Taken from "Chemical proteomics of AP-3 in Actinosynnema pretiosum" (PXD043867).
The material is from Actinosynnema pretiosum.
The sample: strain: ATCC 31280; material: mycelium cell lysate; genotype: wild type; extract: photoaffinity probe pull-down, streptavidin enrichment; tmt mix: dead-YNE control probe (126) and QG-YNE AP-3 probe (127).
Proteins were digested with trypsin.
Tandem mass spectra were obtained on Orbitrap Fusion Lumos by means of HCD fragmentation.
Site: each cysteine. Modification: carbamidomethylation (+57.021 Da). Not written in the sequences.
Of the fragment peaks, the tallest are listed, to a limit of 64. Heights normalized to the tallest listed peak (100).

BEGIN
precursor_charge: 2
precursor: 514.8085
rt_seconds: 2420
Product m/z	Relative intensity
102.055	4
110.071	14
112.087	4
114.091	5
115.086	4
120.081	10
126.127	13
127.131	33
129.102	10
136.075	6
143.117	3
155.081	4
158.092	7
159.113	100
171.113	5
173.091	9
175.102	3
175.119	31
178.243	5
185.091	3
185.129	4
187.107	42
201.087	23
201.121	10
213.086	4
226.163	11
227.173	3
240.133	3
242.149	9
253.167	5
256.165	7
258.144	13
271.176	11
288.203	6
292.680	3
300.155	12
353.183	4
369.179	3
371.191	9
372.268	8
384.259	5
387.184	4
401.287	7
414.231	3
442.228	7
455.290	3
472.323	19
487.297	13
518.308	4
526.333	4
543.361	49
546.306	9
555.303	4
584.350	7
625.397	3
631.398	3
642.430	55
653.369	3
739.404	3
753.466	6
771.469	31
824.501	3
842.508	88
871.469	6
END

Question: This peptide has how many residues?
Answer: 10 residues.

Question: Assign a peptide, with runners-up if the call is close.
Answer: SVAEVAALLR (confidence 99%)

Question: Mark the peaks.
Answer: Imm-E at 102.06; Imm-R-NH3 at 112.09; int(VA-CO) at 143.12; y1-NH3+ at 158.09; a2+ at 159.11; int(VA) at 171.11; int(AE-CO) at 173.09; y1+ at 175.12; int(AL) at 185.13; b2+ at 187.11; int(AE) at 201.09; int(LL) at 227.17; b3-H2O+ at 240.13; int(VAA) at 242.15; int(AAL) at 256.17; b3+ at 258.14; y2-NH3+ at 271.18; y2+ at 288.20; int(VAE) at 300.16; b4-H2O+ at 369.18; int(AEVA) at 371.19; y3-NH3+ at 384.26; b4+ at 387.18; y3+ at 401.29; y4+ at 472.32; y5-NH3+ at 526.33; y5+ at 543.36; y6-NH3+ at 625.40; y6+ at 642.43; y7-H2O+ at 753.47; y7+ at 771.47; y8-H2O+ at 824.50; y8+ at 842.51

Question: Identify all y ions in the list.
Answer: y1, y2, y3, y4, y5, y6, y7 and y8.